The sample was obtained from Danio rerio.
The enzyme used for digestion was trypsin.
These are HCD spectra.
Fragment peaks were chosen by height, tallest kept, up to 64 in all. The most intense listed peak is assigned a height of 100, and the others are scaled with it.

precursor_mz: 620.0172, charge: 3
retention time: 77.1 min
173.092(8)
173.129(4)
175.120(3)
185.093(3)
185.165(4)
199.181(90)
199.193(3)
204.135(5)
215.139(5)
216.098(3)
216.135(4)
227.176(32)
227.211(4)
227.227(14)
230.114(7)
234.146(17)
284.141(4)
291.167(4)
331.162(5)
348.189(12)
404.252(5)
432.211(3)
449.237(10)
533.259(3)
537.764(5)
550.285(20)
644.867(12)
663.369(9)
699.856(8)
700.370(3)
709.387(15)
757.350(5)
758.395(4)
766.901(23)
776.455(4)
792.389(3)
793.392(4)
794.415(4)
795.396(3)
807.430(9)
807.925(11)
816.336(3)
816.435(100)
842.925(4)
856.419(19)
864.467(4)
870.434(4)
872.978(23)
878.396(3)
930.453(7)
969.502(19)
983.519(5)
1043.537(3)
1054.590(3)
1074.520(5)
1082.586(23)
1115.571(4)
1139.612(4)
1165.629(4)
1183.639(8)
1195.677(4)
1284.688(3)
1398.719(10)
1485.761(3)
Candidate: IIVDELRQDIITTNSK (prob. 0.99)
PTMs: none
Chemical formula: C80H140N22O28
Explained intensity: 68%
Backbone bonds with an ion: 11 of 15
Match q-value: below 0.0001
Organism: Danio rerio
Order not fixed by the main ion series: L6-D9, S15-K16
Peak labels: 816.44 (y14(2+)) | 199.18 (a2) | 227.18 (b2) | 1082.59 (b9) | 872.98 (y15(2+)) | 766.90 (y13(2+)) | 550.29 (y5) | 234.15 (y2) | 709.39 (y12(2+)) | 348.19 (y3) | 644.87 (y11(2+)) | 807.93 (y14-NH3(2+)) | 449.24 (y4) | 663.37 (y6) | 807.43 (y14-H2O(2+)) | 331.16 (y3-NH3) | 215.14 (internal-IT) | 758.40 (y13-NH3(2+)) | 776.46 (y7) | 864.47 (y15-NH3(2+)) | 1195.68 (b10) | 216.14 (y2-H2O) | 1054.59 (a9) | 432.21 (y4-NH3) | 216.10 (internal-TN) | 533.26 (y5-NH3)